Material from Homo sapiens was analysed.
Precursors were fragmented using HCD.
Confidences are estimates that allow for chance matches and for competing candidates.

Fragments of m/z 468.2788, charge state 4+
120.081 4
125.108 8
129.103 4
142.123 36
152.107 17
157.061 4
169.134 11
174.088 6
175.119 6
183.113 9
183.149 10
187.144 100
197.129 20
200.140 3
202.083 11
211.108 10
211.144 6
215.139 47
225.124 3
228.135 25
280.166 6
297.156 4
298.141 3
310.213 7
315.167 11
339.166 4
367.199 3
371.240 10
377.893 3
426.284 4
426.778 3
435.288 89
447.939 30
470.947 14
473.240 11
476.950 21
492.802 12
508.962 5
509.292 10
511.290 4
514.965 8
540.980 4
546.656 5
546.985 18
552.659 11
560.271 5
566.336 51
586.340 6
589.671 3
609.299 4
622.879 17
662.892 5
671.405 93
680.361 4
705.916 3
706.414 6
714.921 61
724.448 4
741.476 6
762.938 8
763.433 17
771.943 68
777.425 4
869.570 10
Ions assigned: 741.48 [y6], 371.24 [y6++], 869.57 [y7 +K], 435.29 [y7++], 492.80 [y8++ +D], 566.34 [y9++ +F], 377.89 [y9+++], 622.88 [y10++ +I], 671.41 [y11++ +P], 447.94 [y11+++], 714.92 [y12++ +S], 476.95 [y12+++], 771.94 [y13++ +N], 514.97 [y13+++], 552.66 [y14+++ +L], 586.34 [y15+++ +T], 215.14 [b2 +LT], 724.45 [y6-NH3], 426.28 [y7-H2O++], 426.78 [y7-NH3++], 662.89 [y11-NH3++], 705.92 [y12-H2O++], 706.41 [y12-NH3++], 762.94 [y13-H2O++], 763.43 [y13-NH3++], 197.13 [b2-H2O], 310.21 [b3-H2O], 511.29 [b5-H2O], 187.14 [a2], 174.09 [int(NS-CO)], 183.15 [int(PI-CO)], 200.14 [int(LN-CO)], 202.08 [int(NS)], 211.14 [int(PI)], 228.14 [int(LN)], 297.16 [int(LNS-H2O)], 315.17 [int(LNS)], 473.24 [int(PIFD)], 120.08 [F immonium]
ID: LTLNSPIFDKPLSRRL - 0.99
Mods: none; Theoretical neutral mass: 1869.0836 Da; Mass error: +1.3 ppm; From protein: Cyclin-dependent kinase 16 (CDK16, Q00536); Protein positions: 134-149